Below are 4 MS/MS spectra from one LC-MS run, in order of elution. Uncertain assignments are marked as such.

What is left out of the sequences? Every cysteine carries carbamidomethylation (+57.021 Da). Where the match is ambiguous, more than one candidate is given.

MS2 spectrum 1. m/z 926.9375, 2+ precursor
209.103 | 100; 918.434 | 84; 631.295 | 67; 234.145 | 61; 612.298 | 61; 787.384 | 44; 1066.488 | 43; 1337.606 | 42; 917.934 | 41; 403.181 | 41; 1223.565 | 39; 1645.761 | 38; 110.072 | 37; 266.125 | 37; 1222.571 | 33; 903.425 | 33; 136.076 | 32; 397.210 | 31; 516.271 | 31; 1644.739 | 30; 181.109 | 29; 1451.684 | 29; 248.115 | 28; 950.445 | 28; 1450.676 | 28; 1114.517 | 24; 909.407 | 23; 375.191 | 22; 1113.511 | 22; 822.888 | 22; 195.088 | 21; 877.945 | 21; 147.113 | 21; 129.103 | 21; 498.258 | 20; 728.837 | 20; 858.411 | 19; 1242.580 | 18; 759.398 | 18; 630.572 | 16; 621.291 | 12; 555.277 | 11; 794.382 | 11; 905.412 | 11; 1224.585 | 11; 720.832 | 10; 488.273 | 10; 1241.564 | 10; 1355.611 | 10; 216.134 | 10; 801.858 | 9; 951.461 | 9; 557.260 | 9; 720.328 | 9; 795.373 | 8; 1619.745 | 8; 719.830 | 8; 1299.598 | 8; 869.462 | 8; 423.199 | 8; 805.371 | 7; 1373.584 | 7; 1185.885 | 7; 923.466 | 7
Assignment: HAGHLN(+0.98)GVYYQGGTYSK
Confidence: 99%
Elemental formula: C83H117N23O26
Monoisotopic mass: 1851.8540 Da
Backbone bonds with an ion: 15 of 16
Taxon: Homo sapiens
Ions assigned: H immonium (110.072), y1-H2O (129.103), Y immonium (136.076), y1 (147.113), a2 (181.109), internal-GH (195.088), b2 (209.103), y2-H2O (216.134), y2 (234.145), b3-H2O (248.115), b3 (266.125), a4 (375.191), y3 (397.210), b4 (403.181), internal-GHLN(+0.98) (423.199), a5 (488.273), y4 (498.258), b5 (516.271), y5 (555.277), b10(2+) (557.260), y6 (612.298), b11(2+) (621.291), b6 (631.295), b14-H2O(2+) (719.830), b14-NH3(2+) (720.328), b14-NH3(2+) 13C (720.832), b14(2+) (728.837), b8 (787.384), y14(2+) (794.382), b15-NH3(2+) (801.858), y15(2+) (822.888), y16(2+) (858.411), y8 (903.425), p-H2O(2+) (917.934), p-NH3(2+) (918.434), b9 (950.445), y9 (1066.488), b10 (1113.511), b10 13C (1114.517), y11 (1222.571), b11-H2O (1223.565), b11 (1241.564), y12 (1337.606), b13 (1355.611), y13 (1450.676), y13 13C (1451.684), b15 (1619.745), y15 (1644.739)

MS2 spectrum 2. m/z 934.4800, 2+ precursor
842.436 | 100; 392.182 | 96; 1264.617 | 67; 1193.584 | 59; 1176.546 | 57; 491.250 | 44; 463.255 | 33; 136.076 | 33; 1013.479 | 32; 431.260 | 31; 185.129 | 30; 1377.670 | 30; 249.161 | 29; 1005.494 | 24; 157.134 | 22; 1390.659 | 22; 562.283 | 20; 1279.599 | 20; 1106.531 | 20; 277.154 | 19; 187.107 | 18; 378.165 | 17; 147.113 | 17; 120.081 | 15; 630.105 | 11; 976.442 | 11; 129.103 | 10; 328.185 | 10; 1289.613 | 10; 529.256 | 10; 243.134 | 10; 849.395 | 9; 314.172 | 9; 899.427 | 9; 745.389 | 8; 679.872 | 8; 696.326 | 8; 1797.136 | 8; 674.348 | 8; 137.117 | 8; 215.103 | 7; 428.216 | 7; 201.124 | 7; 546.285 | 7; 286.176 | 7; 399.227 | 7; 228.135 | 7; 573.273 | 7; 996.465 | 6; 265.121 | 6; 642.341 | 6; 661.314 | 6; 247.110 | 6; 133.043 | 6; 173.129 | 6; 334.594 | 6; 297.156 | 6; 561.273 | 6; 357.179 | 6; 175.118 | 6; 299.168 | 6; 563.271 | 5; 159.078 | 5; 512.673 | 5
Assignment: LYDVIASTYPAQN(+0.98)GQVK
Confidence: 98%
Elemental formula: C84H130N20O28
Monoisotopic mass: 1866.9363 Da
Backbone bonds with an ion: 13 of 16
Taxon: Homo sapiens
Ions assigned: y1-H2O (129.103), Y immonium (136.076), y1 (147.113), internal-IA-CO (157.134), internal-AS (159.078), internal-IA (185.129), internal-DV-CO (187.107), internal-DV (215.103), internal-QV (228.135), internal-TY-H2O (247.110), a2 (249.161), internal-TY (265.121), b2 (277.154), internal-PAQ (297.156), internal-DVI (328.185), internal-YDV (378.165), b3 (392.182), internal-DVIA (399.227), y4 (431.260), a4 (463.255), b4 (491.250), y5-NH3 (529.256), y5 (546.285), y6 (674.348), y7 (745.389), y8 (842.436), y9 (1005.494), y10 (1106.531), y11-NH3 (1176.546), y11 (1193.584), y12 (1264.617)

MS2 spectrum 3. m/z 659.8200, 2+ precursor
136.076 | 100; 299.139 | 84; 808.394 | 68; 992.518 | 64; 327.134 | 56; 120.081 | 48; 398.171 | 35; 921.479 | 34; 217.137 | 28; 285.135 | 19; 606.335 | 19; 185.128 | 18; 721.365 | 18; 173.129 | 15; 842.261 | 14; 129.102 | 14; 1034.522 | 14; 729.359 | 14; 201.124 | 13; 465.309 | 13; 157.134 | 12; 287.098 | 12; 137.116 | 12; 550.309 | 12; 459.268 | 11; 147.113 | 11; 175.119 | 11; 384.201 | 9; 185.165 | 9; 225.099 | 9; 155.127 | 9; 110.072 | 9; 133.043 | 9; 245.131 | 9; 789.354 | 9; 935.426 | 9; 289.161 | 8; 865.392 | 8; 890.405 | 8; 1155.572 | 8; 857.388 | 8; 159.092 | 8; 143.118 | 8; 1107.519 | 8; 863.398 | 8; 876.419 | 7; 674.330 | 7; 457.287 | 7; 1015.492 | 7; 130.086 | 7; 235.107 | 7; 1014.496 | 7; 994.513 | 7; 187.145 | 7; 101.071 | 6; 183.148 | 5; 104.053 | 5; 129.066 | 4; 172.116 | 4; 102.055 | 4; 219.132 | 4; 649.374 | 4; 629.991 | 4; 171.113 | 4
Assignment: YYAISDFAVGGR
Confidence: 90%
Elemental formula: C61H87N15O18
Monoisotopic mass: 1317.6354 Da
Backbone bonds with an ion: 9 of 11
Taxon: Homo sapiens
Ions assigned: F immonium (120.081), Y immonium (136.076), internal-AV-CO (143.118), internal-AI-CO (157.134), internal-AV (171.113), internal-IS-CO (173.129), y1 (175.119), internal-AI (185.128), internal-IS (201.124), internal-YA (235.107), y3 (289.161), a2 (299.139), b2 (327.134), b3 (398.171), y5 (459.268), y6 (606.335), y7 (721.365), y8 (808.394), y9 (921.479), y10 (992.518), y11 (1155.572)

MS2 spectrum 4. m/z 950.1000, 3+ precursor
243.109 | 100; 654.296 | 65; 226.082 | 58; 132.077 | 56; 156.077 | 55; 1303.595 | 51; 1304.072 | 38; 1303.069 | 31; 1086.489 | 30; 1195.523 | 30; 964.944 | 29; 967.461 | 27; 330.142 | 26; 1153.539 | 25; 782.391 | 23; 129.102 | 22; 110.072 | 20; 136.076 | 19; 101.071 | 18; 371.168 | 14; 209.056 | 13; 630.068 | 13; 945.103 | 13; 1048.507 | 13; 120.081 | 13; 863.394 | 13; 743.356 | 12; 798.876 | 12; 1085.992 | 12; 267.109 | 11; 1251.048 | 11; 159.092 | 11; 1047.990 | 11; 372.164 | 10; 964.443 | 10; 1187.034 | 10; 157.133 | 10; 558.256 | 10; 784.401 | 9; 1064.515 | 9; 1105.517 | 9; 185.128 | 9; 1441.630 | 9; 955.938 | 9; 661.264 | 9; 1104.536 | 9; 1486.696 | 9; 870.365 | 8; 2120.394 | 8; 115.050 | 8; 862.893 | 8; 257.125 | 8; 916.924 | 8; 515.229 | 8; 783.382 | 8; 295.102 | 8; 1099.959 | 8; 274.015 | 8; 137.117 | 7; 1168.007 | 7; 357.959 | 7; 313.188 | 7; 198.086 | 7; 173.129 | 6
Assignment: NQSQGYNQWQQ(+0.98)GQFWGQKPWSQH
Confidence: 30%
Other possibilities: NQSQGYNQWQ(+0.98)QGQFWGQKPWSQH (prob. 30%); NQSQGYNQWQQGQ(+0.98)FWGQKPWSQH (prob. 10%); NQSQGYNQWQQGQFWGQKPWSQH as its M+1 isotope (prob. 5%)
Ions assigned under the best match: Q immonium (101.071), H immonium (110.072), F immonium (120.081), Y immonium (136.076), y1 (156.077), W immonium (159.092), b2-NH3 (226.082), b2 (243.109), y2-NH3 (267.109), b3 (330.142), y3 (371.168), internal-WGQ (372.164), b5 (515.229), y5 (654.296), b6-NH3 (661.264), y12(2+) (743.356), y6 (782.391), y13-H2O(2+) (798.876), y14-H2O(2+) (862.893), y14-NH3(2+) (863.394), y15-H2O(2+) (955.938), y15(2+) (964.944), y8 (967.461), y17(2+) (1085.992), y9 (1153.539), y19-H2O(2+) (1187.034), y20-H2O(2+) (1251.048), y21(2+) (1303.595)

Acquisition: The specimen is from Homo sapiens. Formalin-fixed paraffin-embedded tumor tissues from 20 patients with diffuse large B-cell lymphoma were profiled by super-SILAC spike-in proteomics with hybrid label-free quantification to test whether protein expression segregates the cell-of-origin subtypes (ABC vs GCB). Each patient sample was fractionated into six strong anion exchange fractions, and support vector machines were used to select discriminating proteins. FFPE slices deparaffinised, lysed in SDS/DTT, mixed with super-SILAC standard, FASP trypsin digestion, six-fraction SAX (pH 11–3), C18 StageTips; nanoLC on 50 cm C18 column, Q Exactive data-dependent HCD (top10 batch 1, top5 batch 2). The sample: material: formalin-fixed paraffin-embedded tumor tissue; clinical group: diffuse large B-cell lymphoma; mixed: patient tumor and super-SILAC cell line standard; extract: tryptic peptides, strong anion exchange fractionation. Fragmentation by HCD.